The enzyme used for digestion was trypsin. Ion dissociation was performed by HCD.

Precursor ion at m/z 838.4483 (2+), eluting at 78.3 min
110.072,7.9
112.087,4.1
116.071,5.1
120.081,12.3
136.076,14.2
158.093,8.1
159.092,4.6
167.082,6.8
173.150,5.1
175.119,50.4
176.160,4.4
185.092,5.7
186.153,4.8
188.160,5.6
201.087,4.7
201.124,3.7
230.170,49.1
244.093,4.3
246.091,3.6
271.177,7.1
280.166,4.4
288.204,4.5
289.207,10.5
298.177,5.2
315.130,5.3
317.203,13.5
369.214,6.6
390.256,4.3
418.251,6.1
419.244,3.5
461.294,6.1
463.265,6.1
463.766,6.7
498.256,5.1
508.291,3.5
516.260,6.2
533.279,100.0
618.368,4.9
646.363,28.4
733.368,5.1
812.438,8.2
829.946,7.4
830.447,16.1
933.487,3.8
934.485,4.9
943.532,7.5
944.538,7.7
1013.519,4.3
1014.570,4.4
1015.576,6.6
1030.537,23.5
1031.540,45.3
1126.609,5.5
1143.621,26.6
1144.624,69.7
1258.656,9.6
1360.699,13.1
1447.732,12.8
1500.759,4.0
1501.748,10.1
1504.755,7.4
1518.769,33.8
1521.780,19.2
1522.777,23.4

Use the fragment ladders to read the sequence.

Neutral precursor mass: 1674.882 Da, from m/z 838.4483 at charge 2+.

The y ladder begins at 19.018 (water plus a proton) and is read from the C-terminus:
y1 175.119: +156.101 = R
y2 288.204: +113.085 = L/I
y3 419.244: +131.040 = M
y(n) 733.368: +314.124 = possibly Q + W
y(n) 933.487: +200.119 = possibly L/I + S, or T + V
y(n) 1030.537: +97.050 = P
y(n) 1258.656: +228.119 = possibly D + L/I, or E + V
Delta (MH+ - last y): 417.23 = possibly G + M, or S + T, after taking off the terminal +229.16

Starting from a proton (1.007), the b series reads from the N-terminus:
b1 317.203: +316.196 = S with the terminal +229.16
b2 418.251: +101.048 = T
b3 533.279: +115.028 = D
b4 646.363: +113.084 = L/I
b6 830.447: +184.084 = possibly P + S
b7 943.532: +113.085 = L/I
b8 1014.570: +71.038 = A
b9 1143.621: +129.051 = E

The complement of y 933.487 lies 87.04 from b 830.447: S
The complement of y 419.244 lies 114.03 from b 1143.621: N

matched_peptide = [TMT6plex]-STDLPSLAENMLR; calculated_mass = 1674.881 Da. These steps cannot tell L from I.

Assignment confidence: 99%
Assignments: 112.09 imm(R-NH3); 158.09 y1-NH3; 167.08 internal PS-H2O; 175.12 y1; 185.09 internal PS; 201.09 internal AE; 201.12 internal SL; 230.17 intact tag; 244.09 internal EN; 246.09 internal NM; 271.18 y2-NH3; 280.17 internal LPS-H2O; 288.20 y2; 289.21 a1; 298.18 internal LPS; 315.13 internal AEN; 317.20 b1; 369.21 internal PSLA; 390.26 a2; 418.25 b2; 419.24 y3; 498.26 internal PSLAE; 516.26 y4-NH3; 533.28 b3; 618.37 a4; 646.36 b4; 733.37 y6; 812.44 b6-H2O; 830.45 b6; 933.49 y8; 943.53 b7; 944.54 b7 M+1; 1013.52 y9-NH3; 1014.57 b8; 1030.54 y9; 1143.62 b9; 1258.66 y11